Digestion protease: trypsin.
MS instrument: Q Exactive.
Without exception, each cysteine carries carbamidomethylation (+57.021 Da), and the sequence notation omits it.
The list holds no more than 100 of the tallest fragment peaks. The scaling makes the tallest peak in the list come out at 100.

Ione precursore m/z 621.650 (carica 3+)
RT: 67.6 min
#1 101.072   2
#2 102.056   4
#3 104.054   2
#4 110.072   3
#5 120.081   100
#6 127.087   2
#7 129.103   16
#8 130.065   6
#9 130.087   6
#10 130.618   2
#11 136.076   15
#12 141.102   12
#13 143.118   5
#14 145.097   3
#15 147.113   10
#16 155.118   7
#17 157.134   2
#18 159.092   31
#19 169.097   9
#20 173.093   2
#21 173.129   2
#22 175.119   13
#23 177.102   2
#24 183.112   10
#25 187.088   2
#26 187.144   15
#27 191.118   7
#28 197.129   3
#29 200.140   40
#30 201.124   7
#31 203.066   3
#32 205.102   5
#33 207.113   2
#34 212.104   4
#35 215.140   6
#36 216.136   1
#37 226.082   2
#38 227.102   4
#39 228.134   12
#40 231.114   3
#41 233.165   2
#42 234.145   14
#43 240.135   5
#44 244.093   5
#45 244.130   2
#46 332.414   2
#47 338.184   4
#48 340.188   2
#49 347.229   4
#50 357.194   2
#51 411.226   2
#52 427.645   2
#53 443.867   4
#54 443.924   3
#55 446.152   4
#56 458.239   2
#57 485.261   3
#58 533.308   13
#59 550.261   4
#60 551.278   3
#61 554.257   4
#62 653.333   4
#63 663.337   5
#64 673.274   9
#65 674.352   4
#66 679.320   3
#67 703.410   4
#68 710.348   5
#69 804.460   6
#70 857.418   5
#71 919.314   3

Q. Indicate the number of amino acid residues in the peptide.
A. Residues: 17.

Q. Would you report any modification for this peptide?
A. No, nothing to report.

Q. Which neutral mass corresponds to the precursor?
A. The value is 1861.928 Da, the product of (m/z − 1.00728) and 3.

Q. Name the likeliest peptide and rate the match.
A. NISDNEPAAFTAVWLSK
Chance of being right: 0.99

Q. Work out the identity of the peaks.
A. F immonium (120.081); a_2 (200.140); W immonium (159.092); y_1-H2O (129.103); y_2 (234.145); y_4 (533.308); internal PA-CO (141.102); b_2 (228.134); y_1 (147.113); internal IS-H2O (183.112); internal PA (169.097); b_6 (673.274); internal IS (201.124); y_7 (804.460); y_1-NH3 (130.087); internal NE (244.093); internal PAA (240.135); internal EP (227.102); y_6 (703.410); y_3 (347.229); internal SDNE (446.152); E immonium (102.056); internal SD (203.066); internal TA-CO (145.097); internal TAVW (458.239); internal IS-CO (173.129); internal NE-H2O (226.082); internal TA (173.093); internal AVW (357.194); y_2-H2O (216.136)

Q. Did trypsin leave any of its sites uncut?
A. Missed cleavages: none.

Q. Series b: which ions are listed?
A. b2 and b6.

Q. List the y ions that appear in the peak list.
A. y1, y2, y3, y4, y6 and y7.

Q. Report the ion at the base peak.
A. m/z 120.081 is identified as F immonium, representing the immonium ion of phenylalanine.